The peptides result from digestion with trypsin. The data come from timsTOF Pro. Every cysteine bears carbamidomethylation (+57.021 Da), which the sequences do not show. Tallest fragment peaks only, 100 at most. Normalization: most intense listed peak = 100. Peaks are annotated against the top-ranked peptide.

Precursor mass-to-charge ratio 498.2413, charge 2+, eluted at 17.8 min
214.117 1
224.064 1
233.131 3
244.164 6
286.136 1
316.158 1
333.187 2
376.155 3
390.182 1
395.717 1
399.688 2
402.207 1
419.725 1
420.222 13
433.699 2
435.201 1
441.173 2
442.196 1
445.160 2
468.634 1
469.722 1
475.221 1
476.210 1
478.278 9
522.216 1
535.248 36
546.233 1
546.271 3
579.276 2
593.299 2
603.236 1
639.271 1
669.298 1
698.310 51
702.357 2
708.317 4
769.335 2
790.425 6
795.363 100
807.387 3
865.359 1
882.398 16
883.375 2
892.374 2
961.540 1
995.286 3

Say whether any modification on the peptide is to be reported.
No modification to report.

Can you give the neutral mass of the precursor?
994.468 Da, from (m/z − 1.00728) × 2.

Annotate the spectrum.
333.187 -> y3 +SAR, 420.222 -> y4 +S, 535.248 -> y5 +D, 698.310 -> y6 +Y, 795.363 -> y7 +P, 882.398 -> y8 +S, 316.158 -> y3-17, 402.207 -> y4-18, 865.359 -> y8-17

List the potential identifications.
- ISPYDSSAR (prob. 99%)

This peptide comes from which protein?
Peptide chain release factor 2 (prfB, B8GWM3), residues 199 to 207.